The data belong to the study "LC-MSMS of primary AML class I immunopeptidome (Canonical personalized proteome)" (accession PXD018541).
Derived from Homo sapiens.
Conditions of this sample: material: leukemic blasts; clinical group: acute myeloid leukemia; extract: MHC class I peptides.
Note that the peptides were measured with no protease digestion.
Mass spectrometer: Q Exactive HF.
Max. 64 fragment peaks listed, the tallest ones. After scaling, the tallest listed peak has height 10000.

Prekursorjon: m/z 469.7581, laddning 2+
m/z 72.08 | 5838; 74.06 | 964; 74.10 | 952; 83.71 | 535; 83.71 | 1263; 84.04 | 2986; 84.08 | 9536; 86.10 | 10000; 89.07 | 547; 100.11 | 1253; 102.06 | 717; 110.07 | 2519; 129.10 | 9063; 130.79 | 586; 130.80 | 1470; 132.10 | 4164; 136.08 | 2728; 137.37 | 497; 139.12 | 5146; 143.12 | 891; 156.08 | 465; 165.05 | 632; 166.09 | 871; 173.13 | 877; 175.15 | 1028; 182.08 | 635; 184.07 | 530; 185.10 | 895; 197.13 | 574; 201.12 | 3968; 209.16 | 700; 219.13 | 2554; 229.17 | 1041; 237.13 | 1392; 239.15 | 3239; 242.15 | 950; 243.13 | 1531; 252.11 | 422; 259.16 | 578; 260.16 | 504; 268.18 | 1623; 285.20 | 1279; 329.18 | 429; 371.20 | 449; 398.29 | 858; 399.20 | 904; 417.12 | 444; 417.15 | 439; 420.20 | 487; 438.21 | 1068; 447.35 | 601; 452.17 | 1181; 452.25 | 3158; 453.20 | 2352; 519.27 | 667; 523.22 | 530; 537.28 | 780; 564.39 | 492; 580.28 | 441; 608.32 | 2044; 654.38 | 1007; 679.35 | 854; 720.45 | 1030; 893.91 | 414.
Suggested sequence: VHNSVAAQL
Estimated confidence: very high, 99%
Modified residues: none | Elemental formula: C40H67N13O13 | Error: +3.7 ppm | Bond coverage: 6 of 8 | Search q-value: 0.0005 | Source protein: Zinc finger CCHC domain-containing protein 3 (ZCCHC3, Q9NUD5) | Protein positions: 389-397 | Organism: Homo sapiens | Neutral mass: 937.502 Da
Marked peaks: 72.08: imm. V, 84.04: imm. Q-NH3, 86.10: imm. L/I, 110.07: imm. H, 132.10: y1, 237.13: b2, 242.15: y2-H2O, 243.13: y2-NH3, 260.16: y2, 329.18: internal-SVAA, 420.20: b4-H2O, 438.21: b4, 519.27: b5-H2O, 537.28: b5, 608.32: b6, 679.35: b7